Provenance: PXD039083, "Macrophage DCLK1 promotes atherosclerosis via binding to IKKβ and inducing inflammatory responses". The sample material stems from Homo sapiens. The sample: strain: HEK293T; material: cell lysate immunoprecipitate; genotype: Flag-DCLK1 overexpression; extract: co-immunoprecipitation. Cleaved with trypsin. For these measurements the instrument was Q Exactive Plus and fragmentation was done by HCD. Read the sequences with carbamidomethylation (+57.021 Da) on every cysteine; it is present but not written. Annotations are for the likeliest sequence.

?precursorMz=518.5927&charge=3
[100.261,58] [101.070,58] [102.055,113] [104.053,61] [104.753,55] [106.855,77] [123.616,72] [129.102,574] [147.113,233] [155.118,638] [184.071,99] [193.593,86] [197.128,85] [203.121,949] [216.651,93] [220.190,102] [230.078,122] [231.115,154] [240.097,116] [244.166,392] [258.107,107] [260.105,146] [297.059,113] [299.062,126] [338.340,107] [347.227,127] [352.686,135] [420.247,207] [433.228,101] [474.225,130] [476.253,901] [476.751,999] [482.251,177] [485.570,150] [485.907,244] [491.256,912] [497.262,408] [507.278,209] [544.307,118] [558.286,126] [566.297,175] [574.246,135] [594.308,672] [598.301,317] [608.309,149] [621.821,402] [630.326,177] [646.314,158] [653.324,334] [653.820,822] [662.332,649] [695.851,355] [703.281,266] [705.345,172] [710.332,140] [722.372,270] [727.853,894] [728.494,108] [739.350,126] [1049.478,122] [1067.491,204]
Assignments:
Q immonium 101.070
E immonium 102.055
M immonium 104.053
y1-H2O 129.102
y1 147.113
a2 203.121
b2 231.115
MQ internal 260.105
y3 347.227
y7^2+ 433.228
y4-H2O 476.253
y8^2+ 476.751
y12^3+ 485.570
y12^3+ isotope 485.907
parent-CH4SO^3+ 497.262
y5-CH4SO 544.307
y10^2+ 598.301
y5 608.309
y11-H2O^2+ 653.324
y11-NH3^2+ 653.820
y11^2+ 662.332
y12-CH4SO^2+ 695.851
y12^2+ 727.853
y9-H2O 1049.478
y9 1067.491
Leading candidate: VMQKDSEKNM[Oxidation]SIK
Conf.: 99%
Modified residues: oxidation on M10
Elemental formula: C63H112N18O23S2
Calculated mass: 1552.7589 Da
Mass error: -1.7 ppm
Explained intensity: 56%
Backbone bonds with an ion: 9 of 12
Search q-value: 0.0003
Observed mass: 1552.756 Da
Stretches of unproven order: E7-K8, N9-M10, S11-I12